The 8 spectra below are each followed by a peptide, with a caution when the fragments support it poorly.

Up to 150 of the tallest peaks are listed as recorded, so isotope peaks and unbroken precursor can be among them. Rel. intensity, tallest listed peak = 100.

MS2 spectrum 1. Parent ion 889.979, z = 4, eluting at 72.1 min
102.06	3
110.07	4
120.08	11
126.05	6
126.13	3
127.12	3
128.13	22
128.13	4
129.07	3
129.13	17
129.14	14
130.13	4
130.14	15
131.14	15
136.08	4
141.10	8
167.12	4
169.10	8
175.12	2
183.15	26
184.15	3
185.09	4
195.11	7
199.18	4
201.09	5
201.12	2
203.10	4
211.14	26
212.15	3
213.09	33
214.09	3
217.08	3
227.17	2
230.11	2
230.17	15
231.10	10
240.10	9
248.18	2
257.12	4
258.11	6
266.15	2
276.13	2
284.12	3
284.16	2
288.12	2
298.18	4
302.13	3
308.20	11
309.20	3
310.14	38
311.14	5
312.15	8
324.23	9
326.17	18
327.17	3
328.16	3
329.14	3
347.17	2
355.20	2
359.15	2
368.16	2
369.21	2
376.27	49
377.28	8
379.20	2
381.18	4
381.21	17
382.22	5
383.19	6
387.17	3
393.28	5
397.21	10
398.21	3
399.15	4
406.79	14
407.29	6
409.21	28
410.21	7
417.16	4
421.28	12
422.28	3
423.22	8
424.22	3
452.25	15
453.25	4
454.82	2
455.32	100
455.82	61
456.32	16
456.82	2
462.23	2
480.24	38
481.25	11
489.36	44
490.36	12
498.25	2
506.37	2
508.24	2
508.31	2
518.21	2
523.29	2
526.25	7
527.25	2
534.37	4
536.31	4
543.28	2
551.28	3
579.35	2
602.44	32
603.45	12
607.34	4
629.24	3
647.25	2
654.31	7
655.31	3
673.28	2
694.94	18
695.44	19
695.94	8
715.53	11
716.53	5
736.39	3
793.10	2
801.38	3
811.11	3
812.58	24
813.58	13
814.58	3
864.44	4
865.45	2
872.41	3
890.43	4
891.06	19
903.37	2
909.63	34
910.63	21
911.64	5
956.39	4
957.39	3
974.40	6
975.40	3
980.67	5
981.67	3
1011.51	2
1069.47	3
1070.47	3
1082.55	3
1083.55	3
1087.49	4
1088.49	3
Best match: TEADTEQQALPLPDLAEQFAPPDVAPPLLIK[+229.1629]
Reliability: 99%
Modified residues: a TMT 6/10/11-plex tag on K31 | Calculated mass: 3555.8915 Da | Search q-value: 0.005 | Taxon: Mus musculus | Order taken from the database: T1-E2, P11-A20, P21-V24
Peak assignments: imm. E 102.06, imm. F 120.08, reporter ion 126.13, reporter ion 127.12, reporter ion 128.13, reporter ion 128.13, reporter ion 129.13, reporter ion 129.14, reporter ion 130.13, reporter ion 130.14, reporter ion 131.14, int. AP-CO 141.10, int. PP-CO 167.12, int. AP 169.10, int. LP-CO 183.15, int. LP-CO+i 184.15, int. PP 195.11, int. LL-CO 199.18, int. EA 201.09, a2 203.10, int. LP 211.14, int. LP+i 212.15, b2-H2O 213.09, b2-H2O+i 214.09, int. DT 217.08, int. LL 227.17, int. EQ-CO 230.11, tag ion 230.17, b2 231.10, int. EQ-H2O 240.10, int. QQ 257.12, int. EQ 258.11, int. APP 266.15, int. QF 276.13, b3-H2O 284.12, int. ADT 288.12, b3 302.13, int. PLP 308.20, int. PLP+i 309.20, int. PPD 310.14, int. PPD+i 311.14, int. PDV 312.15, int. LPL 324.23, int. LPD 326.17, int. LPD+i 327.17, int. QQA 328.16, int. AEQ 329.14, int. QFA 347.17, int. TEQ 359.15, y1 376.27, y1+i 377.28, int. APPD 381.18, int. PDVA 383.19, int. PDLA 397.21, int. PDLA+i 398.21, b4-H2O 399.15, y5²⁺ 406.79, y5²⁺+i 407.29, int. PPDV 409.21, int. PPDV+i 410.21, b4 417.16, int. LPLP 421.28, int. LPLP+i 422.28, int. PLPD 423.22, int. PLPD+i 424.22, y6²⁺ 455.32, y6²⁺+i 455.82, y6²⁺+2i 456.32, y6²⁺+3i 456.82, int. PPDVA 480.24, int. PPDVA+i 481.25, y2 489.36, y2+i 490.36, b5 518.21, int. PDLAE 526.25, int. PDLAE+i 527.25, int. PPLLI 534.37, int. PLPDL 536.31, y3 602.44, y3+i 603.45, int. PLPDLA 607.34, b6-H2O 629.24, b6 647.25, int. PDLAEQ 654.31, int. PDLAEQ+i 655.31, y11²⁺ 694.94, y11²⁺+i 695.44, y11²⁺+2i 695.94, y4 715.53, y4+i 716.53, y5 812.58, y5+i 813.58, y5+2i 814.58, b8 903.37, y6 909.63, y6+i 910.63, y6+2i 911.64, b9-H2O 956.39, b9-H2O+i 957.39, b9 974.40, b9+i 975.40, y7 980.67, y7+i 981.67, b10-H2O 1069.47, b10-H2O+i 1070.47, b10 1087.49, b10+i 1088.49

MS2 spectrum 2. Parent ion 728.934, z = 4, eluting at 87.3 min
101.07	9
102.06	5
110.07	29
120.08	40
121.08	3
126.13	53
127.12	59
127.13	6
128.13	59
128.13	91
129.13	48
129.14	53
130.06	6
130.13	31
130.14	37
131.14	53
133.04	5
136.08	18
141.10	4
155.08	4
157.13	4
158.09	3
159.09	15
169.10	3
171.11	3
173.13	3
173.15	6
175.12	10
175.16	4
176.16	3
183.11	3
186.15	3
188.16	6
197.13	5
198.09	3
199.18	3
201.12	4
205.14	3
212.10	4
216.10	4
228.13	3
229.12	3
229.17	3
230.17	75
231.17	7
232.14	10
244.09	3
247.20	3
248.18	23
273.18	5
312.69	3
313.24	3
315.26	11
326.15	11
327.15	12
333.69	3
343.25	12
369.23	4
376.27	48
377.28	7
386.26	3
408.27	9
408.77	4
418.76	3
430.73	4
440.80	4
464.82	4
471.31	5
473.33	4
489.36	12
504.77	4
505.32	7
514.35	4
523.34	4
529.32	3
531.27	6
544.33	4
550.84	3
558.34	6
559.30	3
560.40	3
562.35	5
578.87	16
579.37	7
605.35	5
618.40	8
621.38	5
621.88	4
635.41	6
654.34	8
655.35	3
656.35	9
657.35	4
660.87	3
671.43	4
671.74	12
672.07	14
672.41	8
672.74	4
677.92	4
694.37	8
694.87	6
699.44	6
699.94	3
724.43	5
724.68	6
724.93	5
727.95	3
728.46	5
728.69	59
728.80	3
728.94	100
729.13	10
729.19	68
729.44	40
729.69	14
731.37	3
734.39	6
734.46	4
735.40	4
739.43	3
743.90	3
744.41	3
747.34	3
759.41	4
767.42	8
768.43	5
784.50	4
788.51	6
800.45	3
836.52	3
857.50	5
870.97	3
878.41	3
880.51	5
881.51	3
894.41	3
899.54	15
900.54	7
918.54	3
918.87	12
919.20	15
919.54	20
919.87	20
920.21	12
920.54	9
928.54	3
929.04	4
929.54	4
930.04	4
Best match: [+229.1629]-IQSLLDIQEK[+229.1629]EFEK[+229.1629]FK[+229.1629] isolated at M+1
Reliability: 85%
Not ruled out: [+229.1629]-IQSLLDIQ[+0.9840]EK[+229.1629]EFEK[+229.1629]FK[+229.1629] (confidence 15%)
Modified residues: a TMT 6/10/11-plex tag on the N-terminus, a TMT 6/10/11-plex tag on K10, a TMT 6/10/11-plex tag on K14 and a TMT 6/10/11-plex tag on K16 | Calculated mass: 2910.7242 Da | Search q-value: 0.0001 | Taxon: Mus musculus | Order taken from the database: I7-E13
Peak assignments, assuming the first: imm. Q 101.07, imm. E 102.06, imm. F 120.08, imm. F+i 121.08, reporter ion 126.13, reporter ion 127.12, reporter ion 127.13, reporter ion 128.13, reporter ion 128.13, reporter ion 129.13, reporter ion 129.14, reporter ion 130.13, reporter ion 130.14, reporter ion 131.14, tag ion 230.17, tag ion+i 231.17, a1 315.26, b1 343.25, y1 376.27, y1+i 377.28, y3²⁺ 440.80, b2 471.31, y2 523.34, b3 558.34, b4 671.43, y10³⁺ 671.74, y10³⁺+i 672.07, y10³⁺+2i 672.41, y10³⁺+3i 672.74, prec-NH3⁴⁺ 724.43, prec-NH3⁴⁺+i 724.68, prec-NH3⁴⁺+2i 724.93, prec⁴⁺ 728.69, prec⁴⁺+i 728.94, prec⁴⁺+2i 729.19, prec⁴⁺+3i 729.44, int. QEK[+229.1629]E 744.41, b5 784.50, b6 899.54, b6+i 900.54

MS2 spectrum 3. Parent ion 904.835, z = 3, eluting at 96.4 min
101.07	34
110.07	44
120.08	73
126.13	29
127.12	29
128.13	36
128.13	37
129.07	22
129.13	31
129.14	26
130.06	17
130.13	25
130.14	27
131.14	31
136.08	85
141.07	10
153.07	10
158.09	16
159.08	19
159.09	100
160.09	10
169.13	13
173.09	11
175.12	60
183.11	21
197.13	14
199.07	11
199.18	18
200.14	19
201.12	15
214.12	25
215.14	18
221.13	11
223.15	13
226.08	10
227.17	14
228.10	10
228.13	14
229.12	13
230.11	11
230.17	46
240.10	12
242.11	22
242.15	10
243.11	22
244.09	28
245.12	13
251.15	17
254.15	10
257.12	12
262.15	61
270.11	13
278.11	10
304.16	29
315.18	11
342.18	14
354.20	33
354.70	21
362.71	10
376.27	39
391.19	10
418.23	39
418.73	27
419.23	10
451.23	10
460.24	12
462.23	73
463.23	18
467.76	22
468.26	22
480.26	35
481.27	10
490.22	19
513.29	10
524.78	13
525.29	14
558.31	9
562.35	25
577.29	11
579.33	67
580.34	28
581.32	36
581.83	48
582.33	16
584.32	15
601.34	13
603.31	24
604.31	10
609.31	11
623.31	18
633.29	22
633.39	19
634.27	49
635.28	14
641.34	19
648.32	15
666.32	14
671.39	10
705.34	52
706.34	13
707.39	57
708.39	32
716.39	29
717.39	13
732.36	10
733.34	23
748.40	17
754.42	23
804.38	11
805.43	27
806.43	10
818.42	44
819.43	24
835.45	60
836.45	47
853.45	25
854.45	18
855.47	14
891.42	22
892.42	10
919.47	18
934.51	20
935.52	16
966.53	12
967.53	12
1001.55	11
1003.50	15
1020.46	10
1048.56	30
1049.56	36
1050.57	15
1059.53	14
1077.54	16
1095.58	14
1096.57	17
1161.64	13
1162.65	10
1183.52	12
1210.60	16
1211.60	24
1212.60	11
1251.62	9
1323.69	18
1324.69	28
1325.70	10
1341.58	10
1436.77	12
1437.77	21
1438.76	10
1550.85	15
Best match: [+229.1629]-SYVQQVNILIIDEIHLLGEER isolated at M+2
Reliability: 99%
Modified residues: a TMT 6/10/11-plex tag on the N-terminus | Calculated mass: 2709.4904 Da | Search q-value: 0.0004 | Taxon: Mus musculus | Order taken from the database: S1-Y2, G18-E19
Peak assignments: imm. Q 101.07, imm. H 110.07, reporter ion 126.13, reporter ion 127.12, reporter ion 128.13, reporter ion 128.13, reporter ion 129.13, reporter ion 129.14, reporter ion 130.13, reporter ion 130.14, reporter ion 131.14, imm. Y 136.08, y1-NH3 158.09, y1 175.12, tag ion 230.17, y2 304.16, int. QVN 342.18, y7-H2O²⁺ 418.23, y7-H2O²⁺+i 418.73, y7-H2O²⁺+2i 419.23, b2 480.26, b2+i 481.27, y4 490.22, b3 579.33, b3+i 580.34, y5 603.31, y5+i 604.31, b4 707.39, b4+i 708.39, y6 716.39, y6+i 717.39, b5-NH3 818.42, b5-NH3+i 819.43, b5 835.45, b5+i 836.45, y7 853.45, y7+i 854.45, b6 934.51, b6+i 935.52, y8 966.53, y8+i 967.53, b7 1048.56, b7+i 1049.56, b7+2i 1050.57, y9 1095.58, y9+i 1096.57, b8 1161.64, b8+i 1162.65, y10 1210.60, y10+i 1211.60, y10+2i 1212.60, y11 1323.69, y11+i 1324.69, y11+2i 1325.70, y12 1436.77, y12+i 1437.77, y12+2i 1438.76

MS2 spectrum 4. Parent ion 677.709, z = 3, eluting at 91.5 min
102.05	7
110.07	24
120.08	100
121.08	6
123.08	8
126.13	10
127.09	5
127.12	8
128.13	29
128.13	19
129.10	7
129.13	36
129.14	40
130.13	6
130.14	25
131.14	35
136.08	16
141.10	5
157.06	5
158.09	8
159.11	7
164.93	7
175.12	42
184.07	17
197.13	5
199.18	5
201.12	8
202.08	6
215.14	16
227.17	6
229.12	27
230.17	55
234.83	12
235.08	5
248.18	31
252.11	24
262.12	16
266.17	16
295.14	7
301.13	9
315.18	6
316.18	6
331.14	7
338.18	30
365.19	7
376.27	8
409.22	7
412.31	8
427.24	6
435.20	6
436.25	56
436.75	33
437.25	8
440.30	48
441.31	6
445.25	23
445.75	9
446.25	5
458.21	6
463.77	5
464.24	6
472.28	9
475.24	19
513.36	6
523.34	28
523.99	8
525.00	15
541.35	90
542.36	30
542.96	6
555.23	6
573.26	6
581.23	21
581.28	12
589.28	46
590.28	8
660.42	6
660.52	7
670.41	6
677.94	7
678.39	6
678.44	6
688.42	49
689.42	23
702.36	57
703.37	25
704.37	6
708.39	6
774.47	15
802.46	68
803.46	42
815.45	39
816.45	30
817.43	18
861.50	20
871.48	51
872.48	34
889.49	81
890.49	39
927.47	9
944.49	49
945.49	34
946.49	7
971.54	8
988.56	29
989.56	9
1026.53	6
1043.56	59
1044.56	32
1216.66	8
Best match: [+229.1629]-PLTFNSVVELINHYR
Reliability: 99%
Modified residues: a TMT 6/10/11-plex tag on the N-terminus | Calculated mass: 2030.1152 Da | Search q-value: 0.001 | Taxon: Mus musculus | Order taken from the database: P1-L2
Peak assignments: imm. E 102.05, imm. H 110.07, imm. F 120.08, imm. F+i 121.08, reporter ion 126.13, reporter ion 127.12, reporter ion 128.13, reporter ion 128.13, reporter ion 129.13, reporter ion 129.14, reporter ion 130.13, reporter ion 130.14, reporter ion 131.14, imm. Y 136.08, y1-NH3 158.09, y1 175.12, int. NS-H2O 184.07, int. LT-H2O 197.13, int. LI-CO 199.18, int. VE-CO 201.12, int. NS 202.08, int. LT 215.14, int. LI 227.17, int. VE 229.12, tag ion 230.17, int. NH 252.11, int. FN 262.12, y4²⁺ 295.14, int. HY 301.13, y2 338.18, int. INH 365.19, a2 412.31, b2 440.30, b2+i 441.31, y3-NH3 458.21, y3 475.24, a3 513.36, b3-H2O 523.34, b3 541.35, b3+i 542.36, y4 589.28, y4+i 590.28, a4 660.42, b4-H2O 670.41, b4 688.42, b4+i 689.42, y5 702.36, y5+i 703.37, y5+2i 704.37, a5 774.47, b5 802.46, b5+i 803.46, y6 815.45, y6+i 816.45, a6 861.50, b6-H2O 871.48, b6-H2O+i 872.48, b6 889.49, b6+i 890.49, y7 944.49, y7+i 945.49, y7+2i 946.49, b7-NH3 971.54, b7 988.56, b7+i 989.56, y8-NH3 1026.53, y8 1043.56, y8+i 1044.56, b9 1216.66

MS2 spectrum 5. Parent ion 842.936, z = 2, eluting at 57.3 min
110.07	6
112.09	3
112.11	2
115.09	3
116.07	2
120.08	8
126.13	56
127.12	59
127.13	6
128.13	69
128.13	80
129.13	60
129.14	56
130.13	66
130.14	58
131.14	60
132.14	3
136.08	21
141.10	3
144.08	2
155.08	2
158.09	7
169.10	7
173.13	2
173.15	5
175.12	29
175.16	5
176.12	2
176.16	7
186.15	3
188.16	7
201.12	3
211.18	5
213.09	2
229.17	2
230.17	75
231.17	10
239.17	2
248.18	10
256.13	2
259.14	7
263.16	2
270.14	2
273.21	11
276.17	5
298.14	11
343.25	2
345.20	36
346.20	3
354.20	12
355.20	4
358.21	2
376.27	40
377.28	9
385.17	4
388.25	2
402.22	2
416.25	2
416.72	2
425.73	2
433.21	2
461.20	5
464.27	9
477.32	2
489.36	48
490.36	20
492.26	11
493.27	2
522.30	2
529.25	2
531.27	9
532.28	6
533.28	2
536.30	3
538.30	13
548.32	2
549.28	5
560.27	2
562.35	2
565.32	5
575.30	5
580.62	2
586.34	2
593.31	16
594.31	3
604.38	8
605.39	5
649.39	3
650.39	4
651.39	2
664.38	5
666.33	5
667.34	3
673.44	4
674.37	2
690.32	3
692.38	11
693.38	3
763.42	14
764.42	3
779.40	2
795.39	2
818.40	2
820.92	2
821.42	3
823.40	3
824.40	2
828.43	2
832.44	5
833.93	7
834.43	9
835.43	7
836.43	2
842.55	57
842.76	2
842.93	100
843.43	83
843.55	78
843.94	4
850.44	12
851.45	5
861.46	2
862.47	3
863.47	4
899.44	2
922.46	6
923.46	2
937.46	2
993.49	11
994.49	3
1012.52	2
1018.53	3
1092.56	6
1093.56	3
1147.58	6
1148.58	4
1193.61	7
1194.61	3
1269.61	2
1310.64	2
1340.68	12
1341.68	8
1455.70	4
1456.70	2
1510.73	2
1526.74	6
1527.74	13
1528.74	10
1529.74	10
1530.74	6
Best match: no confident match

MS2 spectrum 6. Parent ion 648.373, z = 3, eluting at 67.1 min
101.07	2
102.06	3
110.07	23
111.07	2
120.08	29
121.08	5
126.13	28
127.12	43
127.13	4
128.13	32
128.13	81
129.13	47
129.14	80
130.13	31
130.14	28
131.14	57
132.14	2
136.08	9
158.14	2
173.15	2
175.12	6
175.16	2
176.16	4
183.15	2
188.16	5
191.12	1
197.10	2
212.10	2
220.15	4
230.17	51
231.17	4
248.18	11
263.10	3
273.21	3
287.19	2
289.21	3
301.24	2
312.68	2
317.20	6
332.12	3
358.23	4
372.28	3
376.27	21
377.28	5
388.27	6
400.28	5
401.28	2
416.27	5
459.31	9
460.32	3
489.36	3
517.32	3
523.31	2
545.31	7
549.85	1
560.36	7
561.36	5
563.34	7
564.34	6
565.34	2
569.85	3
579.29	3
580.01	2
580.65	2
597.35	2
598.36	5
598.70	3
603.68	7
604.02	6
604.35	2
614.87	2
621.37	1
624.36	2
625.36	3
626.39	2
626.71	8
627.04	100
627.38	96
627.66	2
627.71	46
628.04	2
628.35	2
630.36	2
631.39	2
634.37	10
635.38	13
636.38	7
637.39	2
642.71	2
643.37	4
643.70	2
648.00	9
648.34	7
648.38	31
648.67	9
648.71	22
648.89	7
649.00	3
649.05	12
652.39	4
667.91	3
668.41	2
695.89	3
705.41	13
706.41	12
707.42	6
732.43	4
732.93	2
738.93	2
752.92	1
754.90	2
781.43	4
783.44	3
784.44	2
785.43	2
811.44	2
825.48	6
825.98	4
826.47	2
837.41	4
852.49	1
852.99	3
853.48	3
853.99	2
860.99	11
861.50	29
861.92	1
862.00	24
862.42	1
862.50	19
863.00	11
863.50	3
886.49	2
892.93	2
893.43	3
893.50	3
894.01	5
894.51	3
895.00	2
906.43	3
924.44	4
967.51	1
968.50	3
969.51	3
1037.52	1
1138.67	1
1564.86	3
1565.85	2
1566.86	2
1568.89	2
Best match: [+229.1629]-SVEM[+15.9949]LK[+229.1629]EM[+31.9898]IK[+229.1629]
Reliability: 40%
Peak assignments: imm. E 102.06, reporter ion 126.13, reporter ion 127.12, reporter ion 127.13, reporter ion 128.13, reporter ion 128.13, reporter ion 129.13, reporter ion 129.14, reporter ion 130.13, reporter ion 130.14, reporter ion 131.14, reporter ion+i 132.14, tag ion 230.17, tag ion+i 231.17, a1 289.21, b1 317.20, y1 376.27, y1+i 377.28, a2 388.27, b2 416.27, y2 489.36, a3 517.32, b3 545.31, y5²⁺ 569.85, y6²⁺ 626.39, prec-CH4SO³⁺ 627.04, prec-CH4SO³⁺+i 627.38, prec-CH4SO³⁺+2i 627.71, prec-CH4SO³⁺+3i 628.04, b4-CH4SO 628.35, y3-H2O 634.37, y3 652.39, y4 781.43

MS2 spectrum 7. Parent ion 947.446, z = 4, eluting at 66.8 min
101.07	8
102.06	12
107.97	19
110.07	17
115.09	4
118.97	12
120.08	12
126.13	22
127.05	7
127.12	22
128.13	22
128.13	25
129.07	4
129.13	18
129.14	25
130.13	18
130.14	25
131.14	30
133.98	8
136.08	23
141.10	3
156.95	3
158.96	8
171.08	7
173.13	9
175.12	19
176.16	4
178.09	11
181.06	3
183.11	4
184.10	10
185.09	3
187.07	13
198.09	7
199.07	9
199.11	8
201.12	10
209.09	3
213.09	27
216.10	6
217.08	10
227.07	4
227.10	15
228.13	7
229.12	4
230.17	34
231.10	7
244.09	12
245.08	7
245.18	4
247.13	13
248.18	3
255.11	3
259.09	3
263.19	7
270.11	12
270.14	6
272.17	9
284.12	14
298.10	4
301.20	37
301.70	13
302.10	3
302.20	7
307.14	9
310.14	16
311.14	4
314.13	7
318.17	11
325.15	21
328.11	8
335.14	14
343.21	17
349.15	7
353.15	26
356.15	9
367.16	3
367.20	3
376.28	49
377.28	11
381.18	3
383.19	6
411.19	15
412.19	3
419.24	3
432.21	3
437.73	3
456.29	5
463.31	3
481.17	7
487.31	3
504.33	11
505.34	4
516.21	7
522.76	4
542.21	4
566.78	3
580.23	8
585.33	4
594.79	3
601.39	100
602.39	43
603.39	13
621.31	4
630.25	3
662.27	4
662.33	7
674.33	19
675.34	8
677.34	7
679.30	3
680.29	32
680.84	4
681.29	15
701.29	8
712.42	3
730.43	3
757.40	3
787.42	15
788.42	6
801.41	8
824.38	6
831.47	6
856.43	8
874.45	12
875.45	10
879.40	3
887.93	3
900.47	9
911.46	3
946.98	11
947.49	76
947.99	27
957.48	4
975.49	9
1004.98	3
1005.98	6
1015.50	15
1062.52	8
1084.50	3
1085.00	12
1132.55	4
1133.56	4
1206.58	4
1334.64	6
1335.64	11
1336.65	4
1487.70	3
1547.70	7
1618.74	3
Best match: [+229.1629]-WEELSTSGSQPDAPPDTPGDPEEGEDTEPQK[+229.1629] isolated at M+3
Reliability: 65%
Not ruled out: [+229.1629]-WEELSTSGSQ[+0.9840]PDAPPDTPGDPEEGEDTEPQK[+229.1629] isolated at M+2 (confidence 20%)
Taxon: Mus musculus
Peak assignments, assuming the first: imm. Q 101.07, imm. E 102.06, reporter ion 126.13, reporter ion 127.12, reporter ion 128.13, reporter ion 128.13, reporter ion 129.13, reporter ion 129.14, reporter ion 130.13, reporter ion 130.14, reporter ion 131.14, tag ion 230.17, int. PGD 270.11, int. PDA 284.12, y3²⁺ 301.20, y3²⁺+i 301.70, int. GED 302.10, y3²⁺+2i 302.20, int. PPD 310.14, int. PPD+i 311.14, int. PDT 314.13, int. PEE 356.15, int. PGDP 367.16, y1 376.28, y1+i 377.28, int. PDAP 381.18, int. PPDT 411.19, int. PPDT+i 412.19, y2-NH3 487.31, y2 504.33, y2+i 505.34, int. PEEGE 542.21, y8²⁺ 566.78, y3 601.39, y3+i 602.39, y3+2i 603.39, b3 674.33, b3+i 675.34, y4-H2O 712.42, y4 730.43, b4 787.42, b4+i 788.42, y5 831.47, b5-H2O 856.43, b5 874.45, b5+i 875.45, b6-H2O 957.48, b6 975.49, b7 1062.52, y8 1132.55, y8+i 1133.56, b9 1206.58, b10 1334.64, b10+i 1335.64, b10+2i 1336.65, y11 1487.70

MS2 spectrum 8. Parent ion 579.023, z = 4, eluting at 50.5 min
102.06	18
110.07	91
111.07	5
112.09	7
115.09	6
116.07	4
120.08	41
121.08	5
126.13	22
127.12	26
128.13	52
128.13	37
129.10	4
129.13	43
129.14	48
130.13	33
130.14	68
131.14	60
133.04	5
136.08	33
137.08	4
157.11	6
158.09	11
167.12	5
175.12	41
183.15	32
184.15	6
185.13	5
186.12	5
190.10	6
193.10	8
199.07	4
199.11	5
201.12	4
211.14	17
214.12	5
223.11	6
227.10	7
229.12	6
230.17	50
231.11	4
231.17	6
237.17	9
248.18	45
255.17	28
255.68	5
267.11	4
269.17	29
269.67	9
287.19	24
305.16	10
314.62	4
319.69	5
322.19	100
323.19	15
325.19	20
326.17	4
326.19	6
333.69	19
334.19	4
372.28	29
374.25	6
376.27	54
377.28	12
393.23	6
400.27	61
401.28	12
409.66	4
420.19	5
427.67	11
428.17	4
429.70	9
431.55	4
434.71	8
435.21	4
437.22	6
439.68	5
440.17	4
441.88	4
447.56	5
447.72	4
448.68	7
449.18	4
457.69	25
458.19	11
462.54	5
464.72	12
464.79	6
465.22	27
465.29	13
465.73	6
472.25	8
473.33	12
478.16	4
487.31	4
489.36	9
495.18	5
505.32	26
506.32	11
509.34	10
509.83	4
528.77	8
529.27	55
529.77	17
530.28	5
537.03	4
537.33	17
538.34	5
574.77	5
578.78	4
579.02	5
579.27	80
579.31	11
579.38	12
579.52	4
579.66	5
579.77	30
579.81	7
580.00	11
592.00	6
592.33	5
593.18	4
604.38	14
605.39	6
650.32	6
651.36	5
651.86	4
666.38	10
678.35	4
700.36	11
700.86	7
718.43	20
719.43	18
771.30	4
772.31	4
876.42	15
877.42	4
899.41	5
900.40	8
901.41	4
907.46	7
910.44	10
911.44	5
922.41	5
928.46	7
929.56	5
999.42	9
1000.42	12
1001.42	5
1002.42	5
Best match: [+229.1629]-GLHEFDSLRDPEVNDFR and a calcium ion in place of two protons (+37.947 Da), position not fixed by the fragments
Reliability: 90%
Peak assignments: imm. E 102.06, imm. H 110.07, imm. H+i 111.07, imm. R-NH3 112.09, imm. F 120.08, imm. F+i 121.08, reporter ion 126.13, reporter ion 127.12, reporter ion 128.13, reporter ion 128.13, reporter ion 129.13, reporter ion 129.14, reporter ion 130.13, reporter ion 130.14, reporter ion 131.14, y1-H2O 157.11, y1-NH3 158.09, y1 175.12, int. VN-CO 186.12, int. SL 201.12, int. VN 214.12, tag ion 230.17, tag ion+i 231.17, int. HE 267.11, b3²⁺ 269.17, b3²⁺+i 269.67, b1 287.19, y2-NH3 305.16, y2 322.19, y2+i 323.19, b4²⁺ 333.69, b4²⁺+i 334.19, a2 372.28, b2 400.27, b2+i 401.28, y3-NH3 420.19, y3 437.22, y7-H2O²⁺ 448.68, y7-NH3²⁺ 449.18, y7²⁺ 457.69, y7²⁺+i 458.19, y11³⁺ 462.54, int. DSLR 472.25, int. PE[+37.9469]VN 478.16, a3 509.34, b3 537.33, b3+i 538.34, prec-NH3⁴⁺ 574.77, prec⁴⁺ 579.02, int. PE[+37.9469]VND 593.18, y5 650.32, b4 666.38, b10²⁺ 700.36, b10²⁺+i 700.86, b6 928.46

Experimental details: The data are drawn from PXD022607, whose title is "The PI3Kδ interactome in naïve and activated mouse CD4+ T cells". Derived from Mus musculus. Sample conditions: material: CD4+ T cell blasts; extract: streptavidin affinity purification; mixed: p110δ-AviTag vs control pull-down, unstimulated vs TCR-stimulated. The protein sample was treated with trypsin for digestion. Acquisition details: instrument Q Exactive Plus, fragmentation HCD.